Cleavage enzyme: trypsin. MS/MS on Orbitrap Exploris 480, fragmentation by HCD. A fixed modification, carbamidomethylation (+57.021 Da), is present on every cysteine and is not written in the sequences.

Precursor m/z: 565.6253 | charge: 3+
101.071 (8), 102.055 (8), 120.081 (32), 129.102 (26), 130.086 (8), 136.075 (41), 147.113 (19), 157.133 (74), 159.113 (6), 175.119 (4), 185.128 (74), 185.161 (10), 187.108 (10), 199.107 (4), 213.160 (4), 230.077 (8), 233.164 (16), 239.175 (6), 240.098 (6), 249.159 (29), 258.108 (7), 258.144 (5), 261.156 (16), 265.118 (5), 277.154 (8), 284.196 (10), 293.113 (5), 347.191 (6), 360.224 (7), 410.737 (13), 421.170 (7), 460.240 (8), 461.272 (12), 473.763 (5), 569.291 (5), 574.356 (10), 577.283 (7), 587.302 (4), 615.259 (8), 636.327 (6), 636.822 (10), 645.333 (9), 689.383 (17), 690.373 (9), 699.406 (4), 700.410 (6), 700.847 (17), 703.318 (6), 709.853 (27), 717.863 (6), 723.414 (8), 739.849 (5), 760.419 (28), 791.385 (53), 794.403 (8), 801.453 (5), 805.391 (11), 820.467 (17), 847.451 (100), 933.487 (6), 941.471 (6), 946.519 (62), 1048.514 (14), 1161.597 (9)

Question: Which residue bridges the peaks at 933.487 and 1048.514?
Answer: Subtraction gives 115.027, which matches the residue mass of aspartate (D) (115.027).

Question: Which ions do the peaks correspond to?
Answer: y1 147.113; y3 347.191; y5 577.283; y7 805.391; y8 933.487; y9 1048.514; y10 1161.597; y11²⁺ 645.333; y12²⁺ 709.853; y13²⁺ 791.385; b2 277.154; y1-H2O 129.102; y1-NH3 130.086; y2-H2O 258.144; y11-H2O²⁺ 636.327; y11-NH3²⁺ 636.822; y12-H2O²⁺ 700.847; a2 249.159; int. YEQ 421.170; immonium Q 101.071; immonium E 102.055; immonium Y 136.075

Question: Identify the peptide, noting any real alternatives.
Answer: IYEQIDKDLTEAEK
How sure: 90%
Runners-up: -
Probably co-isolated: ALVSADITVNK/2 at m/z 565.82, with b2 185.128; y2 261.156; b3 284.196; y3 360.224; y4 461.272; y5 574.356; y6 689.383; y7 760.419; y8 847.451; y9 946.519